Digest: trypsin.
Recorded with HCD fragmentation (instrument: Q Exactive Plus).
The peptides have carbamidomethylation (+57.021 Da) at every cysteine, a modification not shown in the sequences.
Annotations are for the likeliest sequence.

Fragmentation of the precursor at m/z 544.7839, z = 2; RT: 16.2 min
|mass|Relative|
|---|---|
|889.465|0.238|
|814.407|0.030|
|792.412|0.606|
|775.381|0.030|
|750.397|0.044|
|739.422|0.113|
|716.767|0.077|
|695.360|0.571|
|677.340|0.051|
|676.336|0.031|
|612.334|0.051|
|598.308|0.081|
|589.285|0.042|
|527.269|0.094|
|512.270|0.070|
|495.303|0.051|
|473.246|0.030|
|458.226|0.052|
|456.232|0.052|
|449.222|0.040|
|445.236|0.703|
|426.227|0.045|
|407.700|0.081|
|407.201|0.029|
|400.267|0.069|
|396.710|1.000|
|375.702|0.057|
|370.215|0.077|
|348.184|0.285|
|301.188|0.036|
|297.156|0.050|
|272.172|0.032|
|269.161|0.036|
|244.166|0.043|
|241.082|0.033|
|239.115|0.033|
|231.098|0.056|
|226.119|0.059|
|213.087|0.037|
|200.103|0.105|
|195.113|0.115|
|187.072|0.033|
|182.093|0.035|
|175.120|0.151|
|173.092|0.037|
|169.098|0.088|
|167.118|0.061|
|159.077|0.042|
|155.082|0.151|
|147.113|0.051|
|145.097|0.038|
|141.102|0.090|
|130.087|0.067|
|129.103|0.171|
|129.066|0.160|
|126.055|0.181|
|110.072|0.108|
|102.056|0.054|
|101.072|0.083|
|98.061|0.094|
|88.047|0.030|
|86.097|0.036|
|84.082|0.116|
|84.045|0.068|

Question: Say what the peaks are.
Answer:
175.12 y1
456.23 y4
527.27 y5
598.31 y6
695.36 y7
348.18 y7++
792.41 y8
396.71 y8++
889.47 y9
445.24 y9++
129.07 b2
200.10 b3
297.16 b4
775.38 y8-NH3
182.09 b3-H2O
473.25 b6-H2O
101.07 a2
269.16 a4
141.10 internal-AP-CO
159.08 internal-AS
167.12 internal-PP-CO
169.10 internal-AP
195.11 internal-PP
110.07 immonium H

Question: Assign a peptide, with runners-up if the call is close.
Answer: GAAPPPAASGHR
Estimated confidence: 0.99

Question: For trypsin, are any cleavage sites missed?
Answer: Zero.